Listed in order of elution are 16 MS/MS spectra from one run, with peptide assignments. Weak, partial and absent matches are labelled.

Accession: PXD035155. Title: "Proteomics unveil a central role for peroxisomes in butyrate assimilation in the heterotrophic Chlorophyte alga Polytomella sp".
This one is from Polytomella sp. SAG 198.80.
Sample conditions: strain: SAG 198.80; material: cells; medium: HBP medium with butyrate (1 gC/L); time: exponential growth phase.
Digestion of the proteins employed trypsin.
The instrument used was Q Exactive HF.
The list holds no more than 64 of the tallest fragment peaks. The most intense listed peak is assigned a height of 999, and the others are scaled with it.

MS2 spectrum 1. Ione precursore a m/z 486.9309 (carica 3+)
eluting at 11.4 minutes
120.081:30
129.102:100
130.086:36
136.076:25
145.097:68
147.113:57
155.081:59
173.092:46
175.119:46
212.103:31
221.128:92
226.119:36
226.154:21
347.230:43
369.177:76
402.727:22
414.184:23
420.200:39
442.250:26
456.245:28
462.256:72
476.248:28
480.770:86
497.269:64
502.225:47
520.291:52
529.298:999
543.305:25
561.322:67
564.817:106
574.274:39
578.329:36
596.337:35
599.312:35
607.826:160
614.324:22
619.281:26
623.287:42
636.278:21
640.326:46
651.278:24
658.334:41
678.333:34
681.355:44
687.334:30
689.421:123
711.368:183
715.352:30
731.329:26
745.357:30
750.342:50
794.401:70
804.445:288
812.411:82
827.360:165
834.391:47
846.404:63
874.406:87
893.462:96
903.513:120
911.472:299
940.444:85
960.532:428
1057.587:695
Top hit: ATASAPGVDKVDTVK (99%)
Modified residues: none
Intensity explained: 61%
Annotated peaks: [(129.102, "y1-H2O"), (130.086, "y1-NH3"), (145.097, "a2"), (147.113, "y1"), (155.081, "b2-H2O"), (173.092, "b2"), (226.119, "b3-H2O"), (347.230, "y3"), (369.177, "int. PGVD"), (402.727, "y7²⁺"), (462.256, "y4"), (480.770, "y9²⁺"), (497.269, "int. PGVDK"), (520.291, "y10-H2O²⁺"), (529.298, "y10²⁺"), (561.322, "y5"), (564.817, "y11²⁺"), (596.337, "int. PGVDKV"), (689.421, "y6"), (804.445, "y7"), (903.513, "y8"), (960.532, "y9"), (1057.587, "y10")]

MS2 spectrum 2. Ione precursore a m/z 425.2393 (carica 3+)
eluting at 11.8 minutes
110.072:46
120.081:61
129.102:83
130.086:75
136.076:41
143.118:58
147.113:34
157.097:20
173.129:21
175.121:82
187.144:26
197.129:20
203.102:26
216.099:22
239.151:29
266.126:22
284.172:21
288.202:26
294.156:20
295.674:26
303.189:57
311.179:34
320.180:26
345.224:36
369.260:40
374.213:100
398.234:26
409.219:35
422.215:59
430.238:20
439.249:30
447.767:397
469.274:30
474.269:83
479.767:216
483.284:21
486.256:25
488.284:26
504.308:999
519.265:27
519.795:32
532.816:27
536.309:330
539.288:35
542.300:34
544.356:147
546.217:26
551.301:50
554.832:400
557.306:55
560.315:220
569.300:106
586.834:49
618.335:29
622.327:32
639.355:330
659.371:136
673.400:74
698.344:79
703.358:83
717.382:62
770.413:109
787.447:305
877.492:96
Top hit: TTIVRPGM[+15.9949]LNR (90%)
Modified residues: oxidation on M8
Intensity explained: 51%
Annotated peaks: [(175.121, "y1"), (203.102, "b2"), (320.180, "y8³⁺"), (398.234, "y7-CH4SO²⁺"), (430.238, "y7²⁺"), (447.767, "y8-CH4SO²⁺"), (479.767, "y8²⁺"), (504.308, "y9-CH4SO²⁺"), (536.309, "y9²⁺"), (554.832, "y10-CH4SO²⁺"), (586.834, "y10²⁺"), (639.355, "y6-CH4SO"), (703.358, "y6")]

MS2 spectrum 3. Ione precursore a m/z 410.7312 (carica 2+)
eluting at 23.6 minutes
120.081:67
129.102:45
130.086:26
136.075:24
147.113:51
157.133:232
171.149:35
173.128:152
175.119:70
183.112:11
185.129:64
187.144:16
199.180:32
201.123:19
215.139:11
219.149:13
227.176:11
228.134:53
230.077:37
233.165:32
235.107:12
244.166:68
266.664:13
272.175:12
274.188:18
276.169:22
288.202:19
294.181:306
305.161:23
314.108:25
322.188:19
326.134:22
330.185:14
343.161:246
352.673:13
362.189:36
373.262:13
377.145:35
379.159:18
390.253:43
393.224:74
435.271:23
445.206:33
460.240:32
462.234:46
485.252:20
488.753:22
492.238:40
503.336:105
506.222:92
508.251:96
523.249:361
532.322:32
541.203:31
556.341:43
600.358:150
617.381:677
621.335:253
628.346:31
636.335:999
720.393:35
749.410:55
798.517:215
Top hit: ALLNDFK (98%)
Modified residues: none
Intensity explained: 49%
Annotated peaks: [(120.081, "immonium F"), (129.102, "y1-H2O"), (130.086, "y1-NH3"), (147.113, "y1"), (157.133, "a2"), (185.129, "b2"), (199.180, "int. LL-CO"), (227.176, "int. LL"), (228.134, "int. LN"), (230.077, "int. ND"), (276.169, "y2-H2O"), (294.181, "y2"), (343.161, "int. LND"), (377.145, "int. NDF"), (506.222, "y4-NH3"), (523.249, "y4"), (636.335, "y5")]

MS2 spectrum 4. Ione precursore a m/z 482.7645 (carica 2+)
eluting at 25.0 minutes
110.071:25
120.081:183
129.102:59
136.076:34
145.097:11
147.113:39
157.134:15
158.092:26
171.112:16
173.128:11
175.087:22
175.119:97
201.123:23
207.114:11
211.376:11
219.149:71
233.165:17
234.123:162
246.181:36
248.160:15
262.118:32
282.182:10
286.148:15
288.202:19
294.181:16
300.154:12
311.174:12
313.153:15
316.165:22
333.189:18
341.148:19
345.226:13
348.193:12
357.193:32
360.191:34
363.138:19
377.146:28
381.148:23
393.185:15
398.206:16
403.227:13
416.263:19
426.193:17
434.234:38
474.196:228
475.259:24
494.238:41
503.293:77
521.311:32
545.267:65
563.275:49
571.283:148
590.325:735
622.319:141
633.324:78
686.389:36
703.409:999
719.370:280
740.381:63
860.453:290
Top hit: NFLSQSLR (98%)
Modified residues: none
Intensity explained: 53%
Annotated peaks: [(120.081, "immonium F"), (158.092, "y1-NH3"), (173.128, "int. LS-CO"), (175.119, "y1"), (201.123, "int. LS"), (234.123, "a2"), (262.118, "b2"), (288.202, "y2"), (348.193, "int. FLS"), (357.193, "b3-H2O"), (503.293, "y4"), (590.325, "y5"), (686.389, "y6-NH3"), (703.409, "y6")]

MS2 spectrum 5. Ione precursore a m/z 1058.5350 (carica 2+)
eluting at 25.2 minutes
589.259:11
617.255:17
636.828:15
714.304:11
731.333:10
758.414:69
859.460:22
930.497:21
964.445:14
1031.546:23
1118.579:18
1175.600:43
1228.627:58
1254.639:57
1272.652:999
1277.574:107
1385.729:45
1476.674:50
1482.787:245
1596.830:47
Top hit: AVAYDNPIPGSTATPTTGNLR (99%)
Modified residues: none
Intensity explained: 87%
Annotated peaks: [(617.255, "b6-NH3"), (636.828, "y13²⁺"), (714.304, "b7-NH3"), (731.333, "b7"), (758.414, "y7"), (859.460, "y8"), (930.497, "y9"), (1031.546, "y10"), (1118.579, "y11"), (1175.600, "y12"), (1254.639, "y13-H2O"), (1272.652, "y13"), (1385.729, "y14"), (1482.787, "y15"), (1596.830, "y16")]

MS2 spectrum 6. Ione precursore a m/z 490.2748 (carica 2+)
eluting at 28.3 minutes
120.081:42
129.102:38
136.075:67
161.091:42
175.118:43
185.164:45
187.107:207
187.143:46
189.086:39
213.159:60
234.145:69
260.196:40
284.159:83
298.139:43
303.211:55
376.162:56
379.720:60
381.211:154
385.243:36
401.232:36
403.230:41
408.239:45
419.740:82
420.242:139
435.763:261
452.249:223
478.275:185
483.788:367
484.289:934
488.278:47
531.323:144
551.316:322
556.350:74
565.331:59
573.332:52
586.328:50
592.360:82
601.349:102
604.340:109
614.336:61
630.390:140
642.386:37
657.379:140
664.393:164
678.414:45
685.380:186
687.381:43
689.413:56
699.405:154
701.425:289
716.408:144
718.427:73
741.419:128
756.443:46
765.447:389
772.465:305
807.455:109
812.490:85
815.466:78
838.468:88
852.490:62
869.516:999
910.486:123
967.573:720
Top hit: TAELLAFSK (90%)
Modified residues: none
Intensity explained: 8%
Annotated peaks: [(120.081, "immonium F"), (129.102, "y1-H2O"), (234.145, "y2"), (381.211, "y3"), (452.249, "y4"), (565.331, "y5"), (678.414, "y6"), (807.455, "y7")]

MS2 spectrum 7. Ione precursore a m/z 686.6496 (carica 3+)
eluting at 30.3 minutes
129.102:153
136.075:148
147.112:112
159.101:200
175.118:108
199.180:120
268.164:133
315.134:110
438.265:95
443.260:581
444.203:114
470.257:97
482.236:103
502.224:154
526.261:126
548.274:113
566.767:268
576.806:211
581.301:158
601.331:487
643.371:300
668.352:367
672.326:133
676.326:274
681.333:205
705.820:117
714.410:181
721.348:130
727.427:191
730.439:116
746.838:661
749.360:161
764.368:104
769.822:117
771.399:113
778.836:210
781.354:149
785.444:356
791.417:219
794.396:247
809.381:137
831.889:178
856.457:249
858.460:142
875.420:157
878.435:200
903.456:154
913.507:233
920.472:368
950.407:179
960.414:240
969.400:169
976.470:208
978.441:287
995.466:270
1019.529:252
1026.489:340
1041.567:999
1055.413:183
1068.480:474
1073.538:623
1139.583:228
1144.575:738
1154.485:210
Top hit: SVC[+57.0215]TSINEVVC[+57.0215]HGIPDDR (90%)
Modified residues: carbamidomethylation on C3 and carbamidomethylation on C11
Intensity explained: 9%
Annotated peaks: [(175.118, "y1"), (502.224, "y4"), (672.326, "y6"), (705.820, "y12²⁺"), (809.381, "y7"), (969.400, "y8"), (1068.480, "y9")]

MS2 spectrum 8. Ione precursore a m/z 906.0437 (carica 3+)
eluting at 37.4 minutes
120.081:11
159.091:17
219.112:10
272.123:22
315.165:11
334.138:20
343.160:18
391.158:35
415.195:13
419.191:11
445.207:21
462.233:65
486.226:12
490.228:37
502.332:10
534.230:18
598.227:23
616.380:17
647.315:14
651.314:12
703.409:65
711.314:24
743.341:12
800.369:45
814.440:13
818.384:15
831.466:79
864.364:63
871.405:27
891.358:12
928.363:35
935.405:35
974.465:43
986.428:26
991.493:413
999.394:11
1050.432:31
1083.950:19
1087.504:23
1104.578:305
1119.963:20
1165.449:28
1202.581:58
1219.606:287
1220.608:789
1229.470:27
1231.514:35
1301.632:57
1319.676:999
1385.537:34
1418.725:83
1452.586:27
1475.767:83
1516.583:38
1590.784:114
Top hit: LDWAANLSHQMGYDDAGC[+57.0215]IEM[+15.9949]M[+15.9949]R (90%)
Modified residues: carbamidomethylation on C18, oxidation on M21 and oxidation on M22
Intensity explained: 10%
Annotated peaks: [(159.091, "immonium W"), (415.195, "b3"), (486.226, "b4"), (534.230, "y4-CH4SO"), (598.227, "y4"), (647.315, "y5-CH4SO"), (711.314, "y5"), (864.364, "y7-CH4SO"), (928.363, "y7"), (935.405, "y8-CH4SO"), (999.394, "y8"), (1050.432, "y9-CH4SO"), (1165.449, "y10-CH4SO"), (1229.470, "y10"), (1385.537, "y12-CH4SO"), (1516.583, "y13-CH4SO")]
Another precursor seems to contribute: FADGVVDIC[+57.0215]QSNTILR, 2+, precursor 904.45. Ions: b2 219.112, b3 334.138, b4 391.158, b5 490.228, y4 502.332, y6 703.409, y7 831.466, y8 991.493, y9 1104.578, y10 1219.606

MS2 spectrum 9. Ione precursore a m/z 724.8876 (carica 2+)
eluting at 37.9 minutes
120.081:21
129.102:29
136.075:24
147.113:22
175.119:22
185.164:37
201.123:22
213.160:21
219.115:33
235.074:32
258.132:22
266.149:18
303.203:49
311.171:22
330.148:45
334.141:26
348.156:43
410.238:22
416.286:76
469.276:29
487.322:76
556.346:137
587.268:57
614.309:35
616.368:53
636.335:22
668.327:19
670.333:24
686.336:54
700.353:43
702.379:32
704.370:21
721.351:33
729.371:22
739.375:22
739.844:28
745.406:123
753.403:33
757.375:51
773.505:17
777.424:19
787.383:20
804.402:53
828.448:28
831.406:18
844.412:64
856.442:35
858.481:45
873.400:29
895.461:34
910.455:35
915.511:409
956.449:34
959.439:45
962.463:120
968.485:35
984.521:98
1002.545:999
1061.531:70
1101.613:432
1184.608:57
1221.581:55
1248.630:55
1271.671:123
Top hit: ISM[+15.9949]VSGLEEALGVK (99%)
Modified residues: oxidation on M3
Intensity explained: 63%
Annotated peaks: [(129.102, "y1-H2O"), (147.113, "y1"), (201.123, "b2"), (235.074, "int. SM[+15.9949]"), (303.203, "y3"), (330.148, "b3-H2O"), (334.141, "int. SM[+15.9949]V"), (348.156, "b3"), (416.286, "y4"), (487.322, "y5"), (616.368, "y6"), (704.370, "b7"), (745.406, "y7"), (858.481, "y8"), (915.511, "y9"), (962.463, "b9"), (984.521, "y10-H2O"), (1002.545, "y10"), (1101.613, "y11"), (1248.630, "y12")]

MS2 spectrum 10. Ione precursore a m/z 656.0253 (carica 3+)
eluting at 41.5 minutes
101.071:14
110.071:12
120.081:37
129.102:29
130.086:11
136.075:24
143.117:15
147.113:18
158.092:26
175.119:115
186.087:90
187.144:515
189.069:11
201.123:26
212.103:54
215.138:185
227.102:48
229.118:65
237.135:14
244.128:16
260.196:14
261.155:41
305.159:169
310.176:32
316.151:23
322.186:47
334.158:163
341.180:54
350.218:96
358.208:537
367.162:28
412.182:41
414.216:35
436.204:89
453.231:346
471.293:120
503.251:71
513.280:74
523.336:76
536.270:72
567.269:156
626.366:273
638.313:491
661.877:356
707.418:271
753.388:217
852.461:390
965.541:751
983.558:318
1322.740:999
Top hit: TLLDSNPELYIHVIPNK (99%)
Modified residues: none
Intensity explained: 55%
Annotated peaks: [(110.071, "immonium H"), (129.102, "y1-H2O"), (130.086, "y1-NH3"), (136.075, "immonium Y"), (147.113, "y1"), (187.144, "a2"), (201.123, "int. LD-CO"), (212.103, "int. NP"), (215.138, "b2"), (227.102, "int. PE"), (229.118, "int. LD"), (237.135, "int. HV"), (244.128, "y2-NH3"), (261.155, "y2"), (316.151, "int. LDS"), (341.180, "y3-NH3"), (350.218, "int. IHV"), (358.208, "y3"), (414.216, "int. YIH"), (471.293, "y4"), (503.251, "int. PELY"), (513.280, "int. YIHV"), (661.877, "y11²⁺"), (707.418, "y6"), (753.388, "int. PELYIH"), (983.558, "y8"), (1322.740, "y11")]

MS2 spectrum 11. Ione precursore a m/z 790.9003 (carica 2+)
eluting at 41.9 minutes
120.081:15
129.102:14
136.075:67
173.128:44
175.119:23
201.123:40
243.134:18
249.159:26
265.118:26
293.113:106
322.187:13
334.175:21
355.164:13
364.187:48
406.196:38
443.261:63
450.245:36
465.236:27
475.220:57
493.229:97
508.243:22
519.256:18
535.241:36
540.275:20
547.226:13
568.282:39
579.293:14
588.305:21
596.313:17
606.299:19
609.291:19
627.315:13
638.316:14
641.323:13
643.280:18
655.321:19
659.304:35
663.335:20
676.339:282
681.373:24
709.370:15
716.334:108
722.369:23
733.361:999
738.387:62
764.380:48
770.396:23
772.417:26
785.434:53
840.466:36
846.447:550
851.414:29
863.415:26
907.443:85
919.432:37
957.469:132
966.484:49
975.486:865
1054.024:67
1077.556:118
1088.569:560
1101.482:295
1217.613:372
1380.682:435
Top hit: SIYEIEIGPEQFR (99%)
Modified residues: none
Intensity explained: 79%
Annotated peaks: [(120.081, "immonium F"), (136.075, "immonium Y"), (173.128, "a2"), (175.119, "y1"), (201.123, "b2"), (243.134, "int. EI"), (265.118, "int. YE-CO"), (293.113, "int. YE"), (322.187, "y2"), (364.187, "b3"), (406.196, "int. IYE"), (450.245, "y3"), (465.236, "a4"), (475.220, "b4-H2O"), (493.229, "b4"), (535.241, "int. YEIE"), (579.293, "y4"), (588.305, "b5-H2O"), (676.339, "y5"), (716.334, "y6-NH3"), (733.361, "y6"), (738.387, "y12-H2O²⁺"), (846.447, "y7"), (957.469, "y8-H2O"), (975.486, "y8"), (1088.569, "y9"), (1217.613, "y10"), (1380.682, "y11")]

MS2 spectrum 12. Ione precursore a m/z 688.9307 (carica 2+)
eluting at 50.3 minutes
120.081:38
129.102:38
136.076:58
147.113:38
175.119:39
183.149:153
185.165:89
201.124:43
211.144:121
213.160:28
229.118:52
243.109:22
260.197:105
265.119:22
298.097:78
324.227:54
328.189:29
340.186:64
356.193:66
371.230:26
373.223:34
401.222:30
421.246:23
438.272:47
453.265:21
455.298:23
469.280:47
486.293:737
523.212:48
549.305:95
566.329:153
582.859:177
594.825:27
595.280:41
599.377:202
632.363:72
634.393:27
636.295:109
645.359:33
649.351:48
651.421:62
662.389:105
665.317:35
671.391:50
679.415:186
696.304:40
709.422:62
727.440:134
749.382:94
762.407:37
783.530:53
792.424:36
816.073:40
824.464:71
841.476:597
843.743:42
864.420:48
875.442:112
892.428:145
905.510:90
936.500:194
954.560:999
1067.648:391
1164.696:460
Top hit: LVPLLNQLPELK (99%)
Modified residues: none
Intensity explained: 69%
Annotated peaks: [(129.102, "y1-H2O"), (147.113, "y1"), (183.149, "int. PL-CO"), (185.165, "a2"), (211.144, "int. PL"), (213.160, "b2"), (243.109, "int. NQ"), (260.197, "y2"), (324.227, "int. PLL"), (340.186, "int. LPE"), (356.193, "int. LNQ"), (371.230, "y3-H2O"), (421.246, "y7²⁺"), (438.272, "int. PLLN"), (469.280, "int. LLNQ"), (486.293, "y4"), (566.329, "int. PLLNQ"), (582.859, "y10²⁺"), (599.377, "y5"), (679.415, "int. PLLNQL"), (709.422, "y6-H2O"), (727.440, "y6"), (841.476, "y7"), (954.560, "y8"), (1067.648, "y9"), (1164.696, "y10")]

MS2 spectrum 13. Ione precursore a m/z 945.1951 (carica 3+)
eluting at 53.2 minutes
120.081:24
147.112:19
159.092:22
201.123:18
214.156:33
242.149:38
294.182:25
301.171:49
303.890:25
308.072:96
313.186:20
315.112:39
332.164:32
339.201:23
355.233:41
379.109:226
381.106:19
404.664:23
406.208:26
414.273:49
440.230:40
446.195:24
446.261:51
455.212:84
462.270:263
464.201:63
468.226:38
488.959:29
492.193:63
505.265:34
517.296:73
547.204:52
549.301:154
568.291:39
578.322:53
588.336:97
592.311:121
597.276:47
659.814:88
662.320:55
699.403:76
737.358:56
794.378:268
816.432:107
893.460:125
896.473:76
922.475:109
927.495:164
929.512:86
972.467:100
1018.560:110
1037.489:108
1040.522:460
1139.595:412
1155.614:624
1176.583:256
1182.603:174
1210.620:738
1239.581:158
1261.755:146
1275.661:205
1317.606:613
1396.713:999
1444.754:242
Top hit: QLLLADRPQLLQSTTPEIDIAAALDK (90%)
Modified residues: none
Intensity explained: 26%
Annotated peaks: [(147.112, "y1"), (214.156, "a2"), (242.149, "b2"), (339.201, "int. PQL"), (355.233, "b3"), (446.261, "y4"), (455.212, "int. PEID"), (517.296, "y5"), (578.322, "y11²⁺"), (588.336, "y6"), (816.432, "y8"), (929.512, "y9"), (1018.560, "b9-NH3"), (1139.595, "y21-NH3²⁺"), (1155.614, "y11"), (1261.755, "b11"), (1444.754, "y14")]

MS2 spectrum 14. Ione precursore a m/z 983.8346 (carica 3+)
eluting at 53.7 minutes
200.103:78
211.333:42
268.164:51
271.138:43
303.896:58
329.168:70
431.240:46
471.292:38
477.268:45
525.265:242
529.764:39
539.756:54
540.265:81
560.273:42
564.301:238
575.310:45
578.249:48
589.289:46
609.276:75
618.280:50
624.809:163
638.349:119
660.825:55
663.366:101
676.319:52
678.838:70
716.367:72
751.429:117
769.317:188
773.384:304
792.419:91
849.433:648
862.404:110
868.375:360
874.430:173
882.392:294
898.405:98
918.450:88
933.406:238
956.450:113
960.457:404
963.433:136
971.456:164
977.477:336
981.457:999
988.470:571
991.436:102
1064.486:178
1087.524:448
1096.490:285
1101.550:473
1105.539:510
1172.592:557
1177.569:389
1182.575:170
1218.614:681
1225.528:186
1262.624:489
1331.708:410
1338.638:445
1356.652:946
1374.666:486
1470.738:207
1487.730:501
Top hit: IVSEM[+15.9949]YEIPVAAGEILIQQGEVSSAATK (90%)
Modified residues: oxidation on M5
Intensity explained: 45%
Annotated peaks: [(200.103, "int. AAG"), (268.164, "int. PVA"), (477.268, "y5"), (525.265, "int. PVAAGE"), (564.301, "y6"), (663.366, "y7"), (792.419, "y8"), (849.433, "y9"), (868.375, "b7"), (960.457, "y10-NH3"), (963.433, "b8-H2O"), (977.477, "y10"), (981.457, "b8"), (1087.524, "y11-H2O"), (1105.539, "y11"), (1177.569, "b10"), (1218.614, "y12"), (1331.708, "y13"), (1487.730, "b14-H2O")]

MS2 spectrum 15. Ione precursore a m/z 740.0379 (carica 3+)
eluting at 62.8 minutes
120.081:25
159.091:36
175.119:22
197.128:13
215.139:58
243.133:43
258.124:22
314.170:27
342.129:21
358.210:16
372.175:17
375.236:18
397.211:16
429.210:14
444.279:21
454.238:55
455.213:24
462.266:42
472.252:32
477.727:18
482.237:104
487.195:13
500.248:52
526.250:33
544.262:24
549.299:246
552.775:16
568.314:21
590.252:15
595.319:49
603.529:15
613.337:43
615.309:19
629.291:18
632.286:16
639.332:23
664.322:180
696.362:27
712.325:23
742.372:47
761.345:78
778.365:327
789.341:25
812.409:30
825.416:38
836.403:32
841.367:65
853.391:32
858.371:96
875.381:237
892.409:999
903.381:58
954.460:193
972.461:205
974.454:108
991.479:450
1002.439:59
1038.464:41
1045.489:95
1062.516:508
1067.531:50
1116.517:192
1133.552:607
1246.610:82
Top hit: ELAWIEETLAAVNNDSSSLR (99%)
Modified residues: none
Intensity explained: 84%
Annotated peaks: [(159.091, "immonium W"), (175.119, "y1"), (215.139, "a2"), (243.133, "b2"), (258.124, "int. AW"), (314.170, "b3"), (358.210, "y3-NH3"), (372.175, "int. IEE"), (375.236, "y3"), (429.210, "int. WIE"), (462.266, "y4"), (472.252, "a4"), (482.237, "b4-H2O"), (500.248, "b4"), (549.299, "y5"), (595.319, "b5-H2O"), (613.337, "b5"), (615.309, "y12-NH3²⁺"), (664.322, "y6"), (742.372, "b6"), (761.345, "y7-NH3"), (778.365, "y7"), (875.381, "y8-NH3"), (892.409, "y8"), (954.460, "b8-H2O"), (972.461, "b8"), (974.454, "y9-NH3"), (991.479, "y9"), (1045.489, "y10-NH3"), (1062.516, "y10"), (1067.531, "b9-H2O"), (1116.517, "y11-NH3"), (1133.552, "y11")]

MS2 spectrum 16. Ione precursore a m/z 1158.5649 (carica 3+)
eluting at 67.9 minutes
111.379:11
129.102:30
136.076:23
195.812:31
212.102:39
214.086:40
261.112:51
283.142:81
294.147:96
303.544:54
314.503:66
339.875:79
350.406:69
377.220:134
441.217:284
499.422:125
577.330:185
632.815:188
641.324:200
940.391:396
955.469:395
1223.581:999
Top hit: YFDKDGDVVAITNTQDLLTAFQDVYSIFM[+15.9949]K (60%); else another sequence or form (40%)
Annotated peaks: [(129.102, "y1-H2O"), (136.076, "immonium Y"), (283.142, "a2"), (294.147, "y2"), (441.217, "y3"), (577.330, "y5-CH4SO"), (641.324, "y5"), (940.391, "b8"), (1223.581, "b11")]